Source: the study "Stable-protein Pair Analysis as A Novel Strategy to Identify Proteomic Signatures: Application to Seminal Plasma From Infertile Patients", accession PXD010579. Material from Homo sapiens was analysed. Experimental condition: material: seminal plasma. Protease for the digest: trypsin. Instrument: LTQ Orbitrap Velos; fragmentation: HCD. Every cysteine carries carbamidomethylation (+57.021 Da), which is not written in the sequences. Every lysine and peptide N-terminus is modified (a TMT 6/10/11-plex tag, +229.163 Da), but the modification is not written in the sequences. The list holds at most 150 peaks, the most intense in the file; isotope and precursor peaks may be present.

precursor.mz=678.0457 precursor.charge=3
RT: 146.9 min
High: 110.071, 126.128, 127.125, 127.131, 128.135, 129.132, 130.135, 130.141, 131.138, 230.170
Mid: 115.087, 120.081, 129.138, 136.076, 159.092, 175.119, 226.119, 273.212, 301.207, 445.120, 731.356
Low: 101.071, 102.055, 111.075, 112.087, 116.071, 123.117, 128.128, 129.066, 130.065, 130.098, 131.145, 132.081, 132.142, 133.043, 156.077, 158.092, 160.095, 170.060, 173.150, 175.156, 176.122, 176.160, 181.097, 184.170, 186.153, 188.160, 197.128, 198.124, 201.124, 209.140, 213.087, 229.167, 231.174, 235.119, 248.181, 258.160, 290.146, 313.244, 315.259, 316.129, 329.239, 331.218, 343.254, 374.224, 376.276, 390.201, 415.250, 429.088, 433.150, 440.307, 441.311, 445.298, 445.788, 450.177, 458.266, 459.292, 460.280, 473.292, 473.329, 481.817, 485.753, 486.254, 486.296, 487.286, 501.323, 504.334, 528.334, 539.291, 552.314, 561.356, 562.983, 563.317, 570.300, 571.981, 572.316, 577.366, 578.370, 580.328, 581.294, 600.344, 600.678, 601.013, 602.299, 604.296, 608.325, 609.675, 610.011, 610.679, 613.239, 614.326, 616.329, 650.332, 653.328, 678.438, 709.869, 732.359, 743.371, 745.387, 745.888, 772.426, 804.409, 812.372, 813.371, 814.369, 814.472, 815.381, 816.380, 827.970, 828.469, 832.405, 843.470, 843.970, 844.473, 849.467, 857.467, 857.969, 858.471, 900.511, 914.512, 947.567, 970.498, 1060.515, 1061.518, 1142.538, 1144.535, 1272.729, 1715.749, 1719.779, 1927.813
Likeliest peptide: CVDRPVEGYLAVAVVR - about even
Measured neutral mass: 2031.115 Da
Fragment ions: 128.135 = reporter ion, 127.125 = reporter ion, 131.138 = reporter ion, 230.170 = cleaved tag, 126.128 = reporter ion, 127.131 = reporter ion, 130.135 = reporter ion, 130.141 = reporter ion, 129.132 = reporter ion, 175.119 = y1, 129.138 = reporter ion, 136.076 = imm. Y, 128.128 = reporter ion, 158.092 = y1-NH3, 231.174 = cleaved tag 13C, 112.087 = imm. R-NH3, 745.387 = b11++, 132.142 = reporter ion 13C, 745.888 = b11++ 13C, 102.055 = imm. E, 743.371 = b4-NH3, 133.043 = imm. C(cam), 131.145 = reporter ion, 947.567 = y9, 709.869 = b10++, 653.328 = b9++, 176.122 = y1 13C, 1272.729 = y12, 390.201 = b1, 604.296 = b3, 772.426 = y14++